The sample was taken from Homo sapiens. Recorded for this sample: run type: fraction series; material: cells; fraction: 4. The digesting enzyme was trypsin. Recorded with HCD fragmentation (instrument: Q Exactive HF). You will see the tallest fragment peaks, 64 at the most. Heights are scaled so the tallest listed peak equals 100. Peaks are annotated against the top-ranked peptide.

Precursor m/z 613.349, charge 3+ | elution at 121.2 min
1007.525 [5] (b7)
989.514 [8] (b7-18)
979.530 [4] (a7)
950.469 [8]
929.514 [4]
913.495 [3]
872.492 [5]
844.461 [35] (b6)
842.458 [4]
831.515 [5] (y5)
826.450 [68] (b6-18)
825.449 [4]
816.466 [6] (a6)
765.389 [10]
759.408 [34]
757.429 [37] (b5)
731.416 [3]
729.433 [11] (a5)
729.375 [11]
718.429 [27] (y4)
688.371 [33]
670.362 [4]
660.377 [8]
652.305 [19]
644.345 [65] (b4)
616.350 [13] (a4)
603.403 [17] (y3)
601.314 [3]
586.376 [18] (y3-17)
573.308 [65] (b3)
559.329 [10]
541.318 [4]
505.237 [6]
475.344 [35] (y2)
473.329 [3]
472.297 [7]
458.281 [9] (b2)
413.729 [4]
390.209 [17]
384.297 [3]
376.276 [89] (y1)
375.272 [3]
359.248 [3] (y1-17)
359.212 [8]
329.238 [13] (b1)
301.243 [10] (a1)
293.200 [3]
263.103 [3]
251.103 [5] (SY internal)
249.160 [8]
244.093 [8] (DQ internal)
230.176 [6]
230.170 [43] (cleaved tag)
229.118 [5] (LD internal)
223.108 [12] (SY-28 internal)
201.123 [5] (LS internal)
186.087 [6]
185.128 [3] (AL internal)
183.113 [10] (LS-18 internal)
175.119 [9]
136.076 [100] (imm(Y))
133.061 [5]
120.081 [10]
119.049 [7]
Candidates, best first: {"(+229.16)-VEDALSYLDQVK(+229.16)": 0.99}
Formula: C77[13C]8H138N16[15N]2O26 | Explained intensity: 73% | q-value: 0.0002 | From protein: Paired amphipathic helix protein Sin3a (SIN3A, Q96ST3) | Location: 123-134 | Protein's organism: Homo sapiens